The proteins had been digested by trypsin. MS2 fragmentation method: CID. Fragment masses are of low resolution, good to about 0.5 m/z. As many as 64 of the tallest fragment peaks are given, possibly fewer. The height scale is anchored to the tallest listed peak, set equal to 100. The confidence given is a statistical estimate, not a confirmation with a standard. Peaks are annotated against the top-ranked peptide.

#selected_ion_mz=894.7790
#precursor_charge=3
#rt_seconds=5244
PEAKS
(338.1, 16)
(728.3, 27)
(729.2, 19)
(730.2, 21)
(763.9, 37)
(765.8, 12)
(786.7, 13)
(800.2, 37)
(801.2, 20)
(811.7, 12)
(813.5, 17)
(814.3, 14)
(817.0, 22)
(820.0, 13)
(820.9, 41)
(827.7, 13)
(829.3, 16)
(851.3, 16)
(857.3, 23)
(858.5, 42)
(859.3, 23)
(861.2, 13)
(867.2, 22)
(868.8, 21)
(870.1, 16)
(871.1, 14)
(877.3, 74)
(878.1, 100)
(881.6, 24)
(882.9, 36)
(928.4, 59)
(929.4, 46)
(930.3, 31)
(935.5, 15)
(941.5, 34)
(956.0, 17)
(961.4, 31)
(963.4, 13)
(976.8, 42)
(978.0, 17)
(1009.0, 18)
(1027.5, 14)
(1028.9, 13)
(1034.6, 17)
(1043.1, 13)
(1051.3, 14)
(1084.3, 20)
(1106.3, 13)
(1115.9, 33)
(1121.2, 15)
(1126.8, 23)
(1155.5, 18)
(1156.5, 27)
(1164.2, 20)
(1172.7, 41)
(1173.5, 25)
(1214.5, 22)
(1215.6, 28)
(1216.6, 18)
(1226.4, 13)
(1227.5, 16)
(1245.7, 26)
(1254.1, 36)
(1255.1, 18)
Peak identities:
338.1	y2
728.3	b13²⁺ or a7
763.9	b14²⁺
800.2	y6
801.2	y6 isotope
820.9	b15²⁺
877.3	b16²⁺
928.4	y7
941.5	b17²⁺
963.4	y16²⁺
976.8	b18²⁺
1027.5	y17²⁺
1034.6	b19²⁺
1115.9	b20²⁺
1155.5	y9
1172.7	b21²⁺
1226.4	y10
1254.1	b22²⁺
First choice: LLNN(+0.98)GDKWEAEIAANIQADYLYR isolated at M+1
Assignment confidence: fair, 75%
Not ruled out: LLN(+0.98)NGDKWEAEIAANIQADYLYR isolated at M+1 (speculative, 15%)
Measured neutral mass: 2681.315 Da (M+1 peak)